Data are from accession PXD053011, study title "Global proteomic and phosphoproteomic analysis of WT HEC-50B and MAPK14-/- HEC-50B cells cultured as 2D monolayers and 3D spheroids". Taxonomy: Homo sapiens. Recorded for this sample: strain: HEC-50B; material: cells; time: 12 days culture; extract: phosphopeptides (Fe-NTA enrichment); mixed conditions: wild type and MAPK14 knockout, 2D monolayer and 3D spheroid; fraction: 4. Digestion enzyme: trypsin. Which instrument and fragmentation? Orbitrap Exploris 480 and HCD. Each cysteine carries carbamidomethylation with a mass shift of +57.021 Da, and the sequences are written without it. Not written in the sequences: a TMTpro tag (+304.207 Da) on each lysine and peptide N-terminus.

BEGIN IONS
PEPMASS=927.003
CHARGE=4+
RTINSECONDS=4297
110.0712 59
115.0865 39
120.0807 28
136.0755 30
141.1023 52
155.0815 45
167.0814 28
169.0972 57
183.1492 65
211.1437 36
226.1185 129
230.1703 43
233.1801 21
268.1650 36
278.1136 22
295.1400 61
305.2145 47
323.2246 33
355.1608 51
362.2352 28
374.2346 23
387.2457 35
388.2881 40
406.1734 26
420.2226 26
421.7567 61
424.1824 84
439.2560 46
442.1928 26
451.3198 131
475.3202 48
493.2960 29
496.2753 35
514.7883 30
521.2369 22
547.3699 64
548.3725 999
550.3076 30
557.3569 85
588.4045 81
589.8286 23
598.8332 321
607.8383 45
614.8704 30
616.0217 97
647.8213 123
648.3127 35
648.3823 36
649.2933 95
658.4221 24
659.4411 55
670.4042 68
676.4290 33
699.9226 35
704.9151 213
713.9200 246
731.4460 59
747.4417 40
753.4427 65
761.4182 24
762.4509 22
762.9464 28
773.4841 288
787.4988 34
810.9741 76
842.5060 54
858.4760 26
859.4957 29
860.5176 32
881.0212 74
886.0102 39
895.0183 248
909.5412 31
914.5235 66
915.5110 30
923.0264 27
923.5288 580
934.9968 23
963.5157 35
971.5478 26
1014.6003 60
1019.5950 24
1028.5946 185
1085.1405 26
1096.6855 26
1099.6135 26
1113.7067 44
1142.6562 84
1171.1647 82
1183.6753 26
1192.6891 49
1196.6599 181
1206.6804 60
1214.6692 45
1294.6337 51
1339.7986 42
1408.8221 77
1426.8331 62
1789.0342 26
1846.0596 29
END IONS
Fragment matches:
* 548.3725 = y2
* 923.5288 = b16 2+
* 598.8332 = y9-H3PO4 2+
* 773.4841 = y4
* 895.0183 = b15 2+
* 713.9200 = b11 2+
* 704.9151 = b11-H2O 2+
* 1028.5946 = b18 2+
* 1196.6599 = y9-H3PO4
* 451.3198 = y1
* 226.1185 = internal PQ
* 647.8213 = y9 2+
* 557.3569 = b8 2+
* 588.4045 = b3
* 1408.8221 = b11-H2O
* 810.9741 = b13 2+
* 670.4042 = b10 2+
* 914.5235 = b16-H2O 2+
* 753.4427 = b12-H2O 2+
* 183.1492 = internal PL-CO
* 1426.8331 = b11
* 421.7567 = y5-H3PO4 2+
* 169.0972 = internal PA
* 659.4411 = b4
* 842.5060 = y5-H3PO4
* 141.1023 = internal PA-CO
* 355.1608 = internal PAGE
* 1294.6337 = y9
* 475.3202 = b2
* 305.2145 = whole tag
* 155.0815 = internal GP
* 1113.7067 = b8
* 1339.7986 = b10
* 886.0102 = b15-H2O 2+
* 268.1650 = internal GPL
* 211.1437 = internal PL
* 387.2457 = y4 2+
* 787.4988 = b5
* 676.4290 = y3
* 550.3076 = y8-H3PO4 2+
* 514.7883 = y7-H3PO4 2+
* 859.4957 = b14 2+
* 1846.0596 = b16
* 762.9464 = b12 2+ isotope
* 362.2352 = b1
* 1789.0342 = b15
* 420.2226 = internal PPPAG
* 971.5478 = y6-H3PO4
* 1096.6855 = b8-NH3
* 1099.6135 = y8-H3PO4
* 1085.1405 = b19 2+
* 1019.5950 = b18-H2O 2+
* 658.4221 = y3-H2O
* 762.4509 = b12 2+
Assignment: GLLAQGLRPESPPPAGPLLNGAPAGES[Phospho]PQPK, 99%
Modified residues: phosphorylation on S27
Chemical formula: C150[13C]14H269N40[15N]4O50P
Calculated monoisotopic mass: 3703.9948 Da
Cleavages seen: 20 of 30
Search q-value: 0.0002
From protein: Protein Niban 2 (NIBAN2, Q96TA1)
Protein positions: 655-685
Species: Homo sapiens
Precursor neutral mass: 3703.983 Da
Order not fixed by the main ion series: G6-R8, P9-E10, P17-L18, N20-A22, P23-S27